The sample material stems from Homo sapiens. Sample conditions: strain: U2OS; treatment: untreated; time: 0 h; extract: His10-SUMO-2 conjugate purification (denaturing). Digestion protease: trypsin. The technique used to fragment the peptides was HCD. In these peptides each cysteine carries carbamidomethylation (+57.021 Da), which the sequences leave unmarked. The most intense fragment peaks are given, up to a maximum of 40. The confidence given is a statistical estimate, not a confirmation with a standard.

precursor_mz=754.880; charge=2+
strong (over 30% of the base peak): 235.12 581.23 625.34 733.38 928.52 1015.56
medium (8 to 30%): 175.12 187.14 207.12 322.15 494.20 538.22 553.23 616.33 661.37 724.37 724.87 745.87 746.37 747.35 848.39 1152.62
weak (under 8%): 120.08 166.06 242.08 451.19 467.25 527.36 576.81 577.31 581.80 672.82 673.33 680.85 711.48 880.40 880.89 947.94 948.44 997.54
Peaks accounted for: y(1)+ = 175.12 | y(5)+ = 661.37 | y(8)+ = 928.52 | y(9)+ = 1015.56 | y(10)+ = 1152.62 | y(10)++ = 576.81 | y(11)++ = 625.34 | b(4)+ = 494.20 | b(5)+ = 581.23 | b(8)+ = 848.39 | y(9)-H2O+ = 997.54 | y(11)-H2O++ = 616.33 | y(12)-H2O++ = 680.85 | b(2)-H2O+ = 242.08 | a(5)+ = 553.23 | precursor-H2O++ = 745.87 | precursor-NH3++ = 746.37 | int(PH-CO) = 207.12 | int(PH) = 235.12 | int(PHS) = 322.15 | int(EPHS) = 451.19 | imm F = 120.08 | y(10)++ 13C = 577.31
Possible identities:
1. [+43.0058]-SEPHSPGIPEIFR - very high
Mods: carbamylation on the N-terminus | Calculated monoisotopic mass: 1507.7419 Da | Explained intensity: 76% | Protein match: Zinc finger protein 280C (ZNF280C, Q8ND82) | Position in protein: 76-88 | Taxon: Homo sapiens | Measured neutral mass: 1507.745 Da